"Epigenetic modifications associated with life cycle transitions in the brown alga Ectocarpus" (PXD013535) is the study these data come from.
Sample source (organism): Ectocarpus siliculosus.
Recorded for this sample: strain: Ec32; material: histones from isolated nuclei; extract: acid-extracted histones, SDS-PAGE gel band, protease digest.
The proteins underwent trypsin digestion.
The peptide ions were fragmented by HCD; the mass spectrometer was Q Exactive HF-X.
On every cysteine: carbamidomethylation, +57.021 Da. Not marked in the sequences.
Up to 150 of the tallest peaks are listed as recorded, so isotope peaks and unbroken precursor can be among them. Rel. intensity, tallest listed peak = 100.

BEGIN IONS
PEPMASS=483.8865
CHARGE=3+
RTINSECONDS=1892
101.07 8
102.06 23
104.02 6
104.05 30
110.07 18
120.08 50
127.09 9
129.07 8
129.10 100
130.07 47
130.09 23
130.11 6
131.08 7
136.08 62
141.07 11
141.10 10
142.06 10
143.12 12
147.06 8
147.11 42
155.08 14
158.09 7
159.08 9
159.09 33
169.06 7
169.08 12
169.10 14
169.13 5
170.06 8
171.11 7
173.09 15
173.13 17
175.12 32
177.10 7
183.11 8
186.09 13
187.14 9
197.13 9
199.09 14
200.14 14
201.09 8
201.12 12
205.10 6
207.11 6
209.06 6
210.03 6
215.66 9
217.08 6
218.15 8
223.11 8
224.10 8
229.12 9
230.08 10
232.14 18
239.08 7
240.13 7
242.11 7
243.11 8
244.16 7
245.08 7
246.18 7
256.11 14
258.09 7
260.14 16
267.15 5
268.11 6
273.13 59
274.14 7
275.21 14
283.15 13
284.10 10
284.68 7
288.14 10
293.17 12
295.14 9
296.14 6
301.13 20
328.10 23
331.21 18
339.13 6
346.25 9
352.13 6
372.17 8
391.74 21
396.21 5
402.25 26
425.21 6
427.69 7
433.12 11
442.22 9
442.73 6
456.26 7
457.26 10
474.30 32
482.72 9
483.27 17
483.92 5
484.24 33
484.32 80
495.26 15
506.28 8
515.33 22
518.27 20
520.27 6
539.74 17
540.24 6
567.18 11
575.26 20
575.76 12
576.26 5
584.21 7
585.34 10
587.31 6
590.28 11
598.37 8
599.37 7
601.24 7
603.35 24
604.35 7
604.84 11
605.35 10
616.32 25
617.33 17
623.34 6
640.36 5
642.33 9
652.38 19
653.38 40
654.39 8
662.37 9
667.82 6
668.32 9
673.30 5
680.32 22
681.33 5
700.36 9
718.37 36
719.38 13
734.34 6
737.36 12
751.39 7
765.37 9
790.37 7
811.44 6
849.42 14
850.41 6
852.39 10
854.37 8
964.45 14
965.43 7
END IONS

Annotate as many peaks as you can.
147.11 = y1 +K, 275.21 = y2 +K, 346.25 = y3 +A, 474.30 = y5 +GA, 603.35 = y6 +E, 718.37 = y7 +D, 849.42 = y8 +M, 425.21 = y8 2+, 964.45 = y9 +D, 539.74 = y10 2+ +N, 575.26 = y11 2+ +A, 301.13 = b2 +NW, 372.17 = b3 +A, 601.24 = b5 +ND, 129.10 = y1-H2O, 130.09 = y1-NH3, 585.34 = y6-H2O, 293.17 = y6-H2O 2+, 700.36 = y7-H2O, 284.10 = b2-NH3, 584.21 = b5-NH3, 273.13 = a2, 102.06 = immonium E, 104.05 = immonium M, 159.09 = immonium W, 130.11 = y1-H2O M+1, 274.14 = a2 M+1, 540.24 = y10 2+ M+1, 575.76 = y11 2+ M+1, 576.26 = y11 2+ M+2, 719.38 = y7 M+1

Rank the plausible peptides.
NWANDMDEGAAKK
Estimated confidence: 0.99

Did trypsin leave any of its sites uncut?
The chain stayed uncut after K12, which makes 1.

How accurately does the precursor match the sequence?
The theoretical m/z is 483.8858, which gives an error of +1.5 ppm.